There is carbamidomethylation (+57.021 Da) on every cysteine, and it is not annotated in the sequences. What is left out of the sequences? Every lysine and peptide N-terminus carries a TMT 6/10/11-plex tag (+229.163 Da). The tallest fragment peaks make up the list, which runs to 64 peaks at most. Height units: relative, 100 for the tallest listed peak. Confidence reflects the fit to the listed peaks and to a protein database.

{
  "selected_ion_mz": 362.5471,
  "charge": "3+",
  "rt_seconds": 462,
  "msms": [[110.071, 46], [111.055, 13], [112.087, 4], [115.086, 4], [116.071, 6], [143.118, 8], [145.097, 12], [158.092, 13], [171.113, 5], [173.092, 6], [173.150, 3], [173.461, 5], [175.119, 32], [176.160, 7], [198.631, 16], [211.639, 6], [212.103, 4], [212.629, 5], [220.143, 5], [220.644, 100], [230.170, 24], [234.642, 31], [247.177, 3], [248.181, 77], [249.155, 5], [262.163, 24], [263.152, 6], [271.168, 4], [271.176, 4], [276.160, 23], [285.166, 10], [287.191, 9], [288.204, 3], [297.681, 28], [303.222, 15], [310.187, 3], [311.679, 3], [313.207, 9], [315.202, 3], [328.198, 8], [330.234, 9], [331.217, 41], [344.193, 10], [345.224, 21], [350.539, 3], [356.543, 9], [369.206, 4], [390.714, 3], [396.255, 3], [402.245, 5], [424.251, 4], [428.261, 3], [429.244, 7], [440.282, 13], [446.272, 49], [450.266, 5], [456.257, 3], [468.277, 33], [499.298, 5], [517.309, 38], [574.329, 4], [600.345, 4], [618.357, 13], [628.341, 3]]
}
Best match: THTATGIR - very high, 99%
Precursor error: +0.3 ppm
Intensity explained: 56%
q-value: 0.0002
Protein: Integrin alpha-M (ITGAM, P11215)
Position in protein: 225-232
Peaks accounted for:
110.071	imm H
112.087	imm R-NH3
143.118	int GI-CO
145.097	int TA-CO
158.092	y1-NH3
171.113	int GI
173.092	int TA
175.119	y1
230.170	cleaved tag
234.642	b2^2
271.176	y2-NH3
276.160	b3-H2O^2
285.166	b3^2
288.204	y2
303.222	a1
311.679	b4-H2O^2
328.198	y3-NH3
331.217	b1
345.224	y3
356.543	precursor-H2O^3
369.206	y7-H2O^2
390.714	b6-H2O^2
428.261	y4-H2O
429.244	y4-NH3
440.282	a2
446.272	y4
450.266	b2-H2O
456.257	b7^2
468.277	b2
499.298	y5-H2O
517.309	y5
600.345	y6-H2O
618.357	y6

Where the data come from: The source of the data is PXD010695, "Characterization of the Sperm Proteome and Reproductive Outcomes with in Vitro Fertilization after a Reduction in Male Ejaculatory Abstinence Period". The sample derives from Homo sapiens. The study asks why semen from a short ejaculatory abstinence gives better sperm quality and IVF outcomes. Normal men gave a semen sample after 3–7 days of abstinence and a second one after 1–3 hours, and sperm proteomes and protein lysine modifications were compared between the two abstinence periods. Recorded for this sample: material: sperm from semen; clinical group: normal. Digested with trypsin. MS instrument: Orbitrap Fusion | fragmentation: HCD.